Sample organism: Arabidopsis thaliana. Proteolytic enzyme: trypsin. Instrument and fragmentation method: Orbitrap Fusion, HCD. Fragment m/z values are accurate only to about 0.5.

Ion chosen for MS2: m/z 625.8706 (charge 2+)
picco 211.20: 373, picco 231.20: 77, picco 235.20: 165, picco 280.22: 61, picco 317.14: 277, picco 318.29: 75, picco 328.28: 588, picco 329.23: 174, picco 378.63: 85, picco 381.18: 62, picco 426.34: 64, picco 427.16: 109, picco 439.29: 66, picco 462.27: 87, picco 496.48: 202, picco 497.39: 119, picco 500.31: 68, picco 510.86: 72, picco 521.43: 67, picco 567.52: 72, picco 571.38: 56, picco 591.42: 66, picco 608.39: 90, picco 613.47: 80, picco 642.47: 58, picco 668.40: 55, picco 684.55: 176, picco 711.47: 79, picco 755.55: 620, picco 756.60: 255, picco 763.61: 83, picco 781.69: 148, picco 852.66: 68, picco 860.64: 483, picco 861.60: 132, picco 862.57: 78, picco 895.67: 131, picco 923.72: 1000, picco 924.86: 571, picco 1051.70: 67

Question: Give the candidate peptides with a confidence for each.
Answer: KEEILAAPAPIV - very strong

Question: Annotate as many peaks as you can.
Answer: 231.20 [y2], 328.28 [y3], 378.63 [b7 2+], 427.16 [b8 2+], 496.48 [y5], 500.31 [b4], 510.86 [b10 2+], 567.52 [y6], 613.47 [b5], 684.55 [b6], 755.55 [b7], 756.60 [b7 isotope], 852.66 [b8], 895.67 [a9], 923.72 [b9], 924.86 [b9 isotope]

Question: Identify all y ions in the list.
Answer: y2, y3, y5 and y6.

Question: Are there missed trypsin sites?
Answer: Missed cleavages: 1; C-terminal to K1.

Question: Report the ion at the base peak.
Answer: m/z 923.72 = b9; the first 9 residues (KEEILAAPA), charge 1+.